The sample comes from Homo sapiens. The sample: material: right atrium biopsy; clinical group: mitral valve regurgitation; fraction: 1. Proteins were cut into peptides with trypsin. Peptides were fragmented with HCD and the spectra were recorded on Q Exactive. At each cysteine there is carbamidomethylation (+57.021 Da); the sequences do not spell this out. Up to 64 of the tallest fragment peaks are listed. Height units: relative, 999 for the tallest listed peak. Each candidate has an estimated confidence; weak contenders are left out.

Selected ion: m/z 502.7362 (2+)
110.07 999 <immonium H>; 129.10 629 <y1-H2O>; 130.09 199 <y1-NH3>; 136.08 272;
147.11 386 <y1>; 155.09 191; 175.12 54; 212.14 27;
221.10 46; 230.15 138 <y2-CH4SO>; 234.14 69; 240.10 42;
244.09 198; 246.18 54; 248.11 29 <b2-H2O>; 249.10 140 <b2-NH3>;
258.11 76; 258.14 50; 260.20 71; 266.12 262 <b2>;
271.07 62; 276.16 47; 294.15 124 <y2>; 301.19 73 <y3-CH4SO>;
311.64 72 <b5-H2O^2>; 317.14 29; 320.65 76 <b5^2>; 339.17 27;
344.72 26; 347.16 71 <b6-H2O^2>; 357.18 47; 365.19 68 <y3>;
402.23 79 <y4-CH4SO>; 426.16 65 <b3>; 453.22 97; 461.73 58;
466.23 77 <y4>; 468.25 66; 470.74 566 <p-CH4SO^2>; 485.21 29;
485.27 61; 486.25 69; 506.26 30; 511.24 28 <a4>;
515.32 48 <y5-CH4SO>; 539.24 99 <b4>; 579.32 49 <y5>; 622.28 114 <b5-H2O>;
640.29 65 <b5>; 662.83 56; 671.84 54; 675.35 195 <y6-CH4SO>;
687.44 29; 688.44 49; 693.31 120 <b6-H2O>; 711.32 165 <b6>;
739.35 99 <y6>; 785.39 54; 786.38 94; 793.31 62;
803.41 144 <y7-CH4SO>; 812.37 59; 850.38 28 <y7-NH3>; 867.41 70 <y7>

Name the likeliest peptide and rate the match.
- HQCITAM[Oxidation]K (99%)

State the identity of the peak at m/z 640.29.
Ion b5 is the peak at m/z 640.29: the first 5 residues (HQCIT), charge 1+.